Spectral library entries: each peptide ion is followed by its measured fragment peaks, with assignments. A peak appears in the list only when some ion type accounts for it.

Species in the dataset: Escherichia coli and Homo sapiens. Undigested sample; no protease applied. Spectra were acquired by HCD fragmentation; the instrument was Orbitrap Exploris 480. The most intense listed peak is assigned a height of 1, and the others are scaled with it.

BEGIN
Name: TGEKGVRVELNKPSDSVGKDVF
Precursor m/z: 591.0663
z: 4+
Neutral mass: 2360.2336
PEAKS
[120.081, 0.932] "imm(F)";
[131.082, 0.175] "a2";
[159.077, 0.408] "b2";
[166.086, 0.704] "y1";
[265.155, 0.191] "y2";
[288.119, 0.158] "b3";
[400.220, 0.170] "VGKD internal";
[470.272, 0.188] "b13+++";
[499.283, 0.143] "b14+++";
[525.769, 0.277] "y10++";
[537.623, 0.241] "b15+++";
[565.297, 0.278] "y5";
[586.560, 0.267] "precursor-H2O++++";
[586.812, 0.374] "precursor-NH3++++";
[647.861, 0.175] "b12-NH3++";
[649.349, 0.153] "y18+++";
[656.373, 0.545] "b12++";
[661.363, 0.294] "b19+++";
[699.704, 1.000] "b20+++";
[732.730, 0.174] "b21+++";
[751.400, 0.205] "y7";
[866.417, 0.147] "y8";
[898.973, 0.142] "b17++";
[953.455, 0.180] "y9";
[1050.516, 0.226] "y10";
[1183.649, 0.168] "b11"
END
Reliability: very high